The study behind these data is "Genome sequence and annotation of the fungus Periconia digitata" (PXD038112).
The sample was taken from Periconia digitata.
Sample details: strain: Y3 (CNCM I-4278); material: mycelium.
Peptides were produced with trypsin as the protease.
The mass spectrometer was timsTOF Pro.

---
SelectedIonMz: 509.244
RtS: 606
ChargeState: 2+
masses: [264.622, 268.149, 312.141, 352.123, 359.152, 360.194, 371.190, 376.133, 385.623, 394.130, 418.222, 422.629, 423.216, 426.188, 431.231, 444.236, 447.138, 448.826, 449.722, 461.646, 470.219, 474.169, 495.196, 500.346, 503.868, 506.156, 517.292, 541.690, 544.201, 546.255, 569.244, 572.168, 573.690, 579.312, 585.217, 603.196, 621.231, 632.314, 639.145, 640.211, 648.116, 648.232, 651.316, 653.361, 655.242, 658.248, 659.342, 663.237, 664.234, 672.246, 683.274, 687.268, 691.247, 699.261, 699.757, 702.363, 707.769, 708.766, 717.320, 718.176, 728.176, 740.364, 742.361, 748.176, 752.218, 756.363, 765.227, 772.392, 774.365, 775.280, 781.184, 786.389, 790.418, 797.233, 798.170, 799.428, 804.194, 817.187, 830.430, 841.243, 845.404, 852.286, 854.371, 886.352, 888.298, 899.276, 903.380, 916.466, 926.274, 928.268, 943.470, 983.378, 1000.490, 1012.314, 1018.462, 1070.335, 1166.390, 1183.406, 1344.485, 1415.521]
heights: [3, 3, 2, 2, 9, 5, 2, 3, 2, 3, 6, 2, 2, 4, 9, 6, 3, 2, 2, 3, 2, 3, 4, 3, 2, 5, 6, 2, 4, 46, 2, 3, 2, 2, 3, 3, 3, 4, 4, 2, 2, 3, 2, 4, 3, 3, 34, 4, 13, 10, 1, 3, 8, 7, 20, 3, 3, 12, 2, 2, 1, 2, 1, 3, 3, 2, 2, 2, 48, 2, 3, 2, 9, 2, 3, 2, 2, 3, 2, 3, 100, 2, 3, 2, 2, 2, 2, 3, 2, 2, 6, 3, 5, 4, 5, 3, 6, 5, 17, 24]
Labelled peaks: y4 360.194; y5 +A 431.231; y6 +D 546.255; y7 +I 659.342; y8 +D 774.365; y9 +A 845.404; b4 359.152; y6-H2O++ 264.622; y8-H2O 756.363; y10-H2O++ 449.722; b6-H2O 569.244; internal AADI 371.190
Call: TAADIDAGAGR
Reliability: almost certain, 99%
Alternatives: nothing close
Modifications: none
Formula: C40H68N14O17
Theoretical neutral mass: 1016.4887 Da
Cleavages seen: 6 of 10
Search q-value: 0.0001
Source protein: NADP-dependent oxidoreductase domain-containing protein (PDIGIT_LOCUS3371, A0A9W4U8X3)
Location: 198-208
Organism: Periconia digitata
Neutral mass: 1016.473 Da
Residues the ladder does not order: T1-A2, G8-R11